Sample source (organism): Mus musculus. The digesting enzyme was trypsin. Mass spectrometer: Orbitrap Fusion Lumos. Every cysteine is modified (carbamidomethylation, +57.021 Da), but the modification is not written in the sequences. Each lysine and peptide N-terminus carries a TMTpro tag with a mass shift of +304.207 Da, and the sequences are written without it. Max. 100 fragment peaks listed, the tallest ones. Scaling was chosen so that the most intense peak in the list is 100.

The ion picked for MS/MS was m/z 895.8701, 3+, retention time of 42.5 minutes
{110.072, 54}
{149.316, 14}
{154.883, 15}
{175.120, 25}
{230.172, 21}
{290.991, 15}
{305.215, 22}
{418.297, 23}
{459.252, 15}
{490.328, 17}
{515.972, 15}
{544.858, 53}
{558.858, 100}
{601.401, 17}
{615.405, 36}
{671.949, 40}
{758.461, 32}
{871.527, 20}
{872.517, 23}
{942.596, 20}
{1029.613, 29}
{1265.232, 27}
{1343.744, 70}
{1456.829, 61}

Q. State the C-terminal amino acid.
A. Arginine, symbol R.

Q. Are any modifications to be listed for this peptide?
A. Modifications to report: none.

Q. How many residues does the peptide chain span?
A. The peptide is 20 residues long.

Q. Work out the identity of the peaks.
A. 175.120: y1, 758.461: y8, 871.527: y9, 942.596: y10, 1029.613: y11, 1343.744: y14, 1456.829: y15, 418.297: b1, 490.328: b3^2+, 558.858: b4^2+, 615.405: b5^2+, 671.949: b6^2+, 872.517: b10^2+, 110.072: imm. H, 305.215: intact tag

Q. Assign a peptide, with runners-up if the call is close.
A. LKEHIIGQESAIATVGAAIR
ID confidence: 0.99
Also possible: none in contention

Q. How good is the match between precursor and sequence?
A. Theoretical m/z = 895.8684, thus error = +1.9 ppm.